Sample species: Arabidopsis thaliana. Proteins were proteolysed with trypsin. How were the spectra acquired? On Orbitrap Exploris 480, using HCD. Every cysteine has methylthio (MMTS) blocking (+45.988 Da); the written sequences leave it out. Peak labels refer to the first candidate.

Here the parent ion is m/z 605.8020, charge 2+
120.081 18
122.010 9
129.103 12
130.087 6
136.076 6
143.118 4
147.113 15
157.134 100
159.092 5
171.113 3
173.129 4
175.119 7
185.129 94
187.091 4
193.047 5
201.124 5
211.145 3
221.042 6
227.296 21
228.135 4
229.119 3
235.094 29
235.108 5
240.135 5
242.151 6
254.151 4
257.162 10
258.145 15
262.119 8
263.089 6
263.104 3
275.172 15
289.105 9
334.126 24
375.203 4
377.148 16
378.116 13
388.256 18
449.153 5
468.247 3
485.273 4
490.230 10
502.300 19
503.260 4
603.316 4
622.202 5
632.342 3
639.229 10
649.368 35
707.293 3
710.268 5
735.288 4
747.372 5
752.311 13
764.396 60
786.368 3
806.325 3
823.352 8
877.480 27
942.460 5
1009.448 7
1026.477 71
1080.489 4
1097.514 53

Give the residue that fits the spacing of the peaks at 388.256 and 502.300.
The spacing of 114.044 matches asparagine (N), whose residue mass is 114.043.

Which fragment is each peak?
147.11 y1 +K, 275.17 y2 +Q, 388.26 y3 +L, 502.30 y4 +N, 649.37 y5 +F, 764.40 y6 +D, 877.48 y7 +L, 1026.48 y8 +C, 1097.51 y9 +A, 185.13 b2 +IA, 334.13 b3 +C, 823.35 b7, 129.10 y1-H2O, 130.09 y1-NH3, 257.16 y2-H2O, 258.15 y2-NH3, 485.27 y4-NH3, 632.34 y5-NH3, 747.37 y6-NH3, 1009.45 y8-NH3, 1080.49 y9-NH3, 806.33 b7-NH3, 157.13 a2, 193.05 int AC-CO, 201.12 int LD-CO, 221.04 int AC, 228.14 int NL, 229.12 int LD, 235.09 int CL-CO, 235.11 int DF-CO, 242.15 int LQ, 262.12 int FN, 263.09 int CL, 263.10 int DF, 375.20 int FNL, 377.15 int DFN, 378.12 int CLD, 449.15 int ACLD, 490.23 int LDFN, 503.26 int FNLQ, 120.08 imm(F)

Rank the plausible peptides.
1. IACLDFNLQK | firm

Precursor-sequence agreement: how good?
m/z (calc) = 605.8016; error = +0.7 ppm.

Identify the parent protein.
T-complex protein 1 subunit alpha (CCT1, P28769), residues 237 to 246; the same sequence is also encoded elsewhere (other genes: 1).

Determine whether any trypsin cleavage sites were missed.
None were missed.

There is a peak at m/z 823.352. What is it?
You are looking at b7 at m/z 823.352, which corresponds to the first 7 residues (IACLDFN), charge 1+.